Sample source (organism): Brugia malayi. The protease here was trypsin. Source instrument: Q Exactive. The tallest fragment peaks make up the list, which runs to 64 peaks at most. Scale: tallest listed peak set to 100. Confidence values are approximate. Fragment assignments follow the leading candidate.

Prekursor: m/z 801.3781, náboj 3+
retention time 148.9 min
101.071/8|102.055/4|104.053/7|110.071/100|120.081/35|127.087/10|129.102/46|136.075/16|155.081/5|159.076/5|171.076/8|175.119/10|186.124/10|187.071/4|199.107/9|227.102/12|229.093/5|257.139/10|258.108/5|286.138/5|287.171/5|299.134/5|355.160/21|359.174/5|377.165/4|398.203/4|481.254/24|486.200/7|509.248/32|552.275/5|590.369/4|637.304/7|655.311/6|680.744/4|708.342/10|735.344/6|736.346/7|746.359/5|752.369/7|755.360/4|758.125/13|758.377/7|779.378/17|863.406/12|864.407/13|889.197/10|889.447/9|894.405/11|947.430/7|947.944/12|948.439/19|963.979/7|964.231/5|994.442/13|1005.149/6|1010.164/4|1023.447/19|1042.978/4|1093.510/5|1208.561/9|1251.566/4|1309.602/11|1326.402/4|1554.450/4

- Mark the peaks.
  H immonium 110.071; F immonium 120.081; b4 509.248; a4 481.254; int PEQ 355.160; y9 1023.447; y7 779.378; Y immonium 136.075; b8 994.442; b7 iso1 864.407; int PE 227.102; b7 863.406; y12 1309.602; y8 894.405; int GK 186.124; y1 175.119; y6 708.342; y11 1208.561; int PE-CO 199.107; Q immonium 101.071; y5 637.304; M immonium 104.053; int PEQM 486.200; b6 735.344; y12²⁺ 655.311; int TG 159.076; b6-H2O²⁺ 359.174; int NN 229.093; int EQ 258.108; b9 1093.510; int TGK 287.171; int DA 187.071; E immonium 102.055

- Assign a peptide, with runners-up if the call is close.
  (-17.03)-QLFHPEQMVTGKEDAANNYAR, 99%

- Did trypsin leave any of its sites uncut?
  After K12; 1 in total.

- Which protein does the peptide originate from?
  Tubulin alpha chain (Bm2748, A0A4E9EU60), residues 84 to 104.

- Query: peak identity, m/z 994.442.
  The ion at m/z 994.442 is b8, corresponding to the first 8 residues (QLFHPEQM), charge 1+.